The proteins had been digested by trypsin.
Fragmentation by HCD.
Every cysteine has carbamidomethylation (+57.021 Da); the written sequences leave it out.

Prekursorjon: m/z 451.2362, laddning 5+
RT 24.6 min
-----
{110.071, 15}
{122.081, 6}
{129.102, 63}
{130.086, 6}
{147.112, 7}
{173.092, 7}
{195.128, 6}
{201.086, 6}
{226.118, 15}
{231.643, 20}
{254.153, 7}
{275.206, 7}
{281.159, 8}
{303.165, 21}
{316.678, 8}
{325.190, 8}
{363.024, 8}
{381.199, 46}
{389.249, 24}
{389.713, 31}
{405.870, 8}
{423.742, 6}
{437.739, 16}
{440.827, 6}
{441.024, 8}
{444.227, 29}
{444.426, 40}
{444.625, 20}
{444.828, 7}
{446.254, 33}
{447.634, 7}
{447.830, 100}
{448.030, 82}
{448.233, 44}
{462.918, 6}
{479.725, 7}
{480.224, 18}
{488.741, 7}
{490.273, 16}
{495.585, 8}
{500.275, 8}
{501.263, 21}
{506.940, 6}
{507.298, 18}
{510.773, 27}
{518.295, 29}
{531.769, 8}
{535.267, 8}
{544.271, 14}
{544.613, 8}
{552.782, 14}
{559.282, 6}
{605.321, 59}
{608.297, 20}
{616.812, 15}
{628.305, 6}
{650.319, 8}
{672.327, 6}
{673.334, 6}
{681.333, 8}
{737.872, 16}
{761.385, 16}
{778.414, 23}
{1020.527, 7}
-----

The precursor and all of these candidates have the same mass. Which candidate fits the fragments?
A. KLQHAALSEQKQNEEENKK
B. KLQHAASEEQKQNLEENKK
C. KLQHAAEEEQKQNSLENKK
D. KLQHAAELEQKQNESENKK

KLQHAAELEQKQNESENKK, candidate D. Per candidate, the matched b and y ions number 10 for A, 11 for B, 14 for C and 23 for D.

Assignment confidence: 0.99
Fragment assignments: 447.830 parent-NH3^5, 448.030 parent-NH3^5 iso1, 129.102 y1-H2O, 605.321 y5, 381.199 b7-NH3^2, 448.233 parent-NH3^5 iso2, 446.254 b8^2, 389.713 b7^2, 518.295 y4, 510.773 b9^2, 389.249 y3, 778.414 b7, 303.165 y5^2, 501.263 y4-NH3, 608.297 y10-NH3^2, 507.298 b4, 480.224 y8-NH3^2, 737.872 y12^2, 437.739 b8-NH3^2, 490.273 b4-NH3, 761.385 b7-NH3, 110.071 immonium H, 616.812 y10^2, 552.782 y9^2, 544.271 y9-NH3^2, 681.333 y11^2, 325.190 b6^2, 535.267 y13^3, 316.678 b6-NH3^2, 500.275 y4-H2O, 281.159 b5-NH3^2, 254.153 b4^2, 147.112 y1, 479.725 y8-H2O^2, 173.092 AE-CO internal, 488.741 y8^2, 275.206 y2, 1020.527 b9, 447.634 parent-H2O^5, 672.327 y11-H2O^2, 506.940 b13^3, 130.086 y1-NH3, 628.305 y16^3, 195.128 y3^2, 201.086 AE internal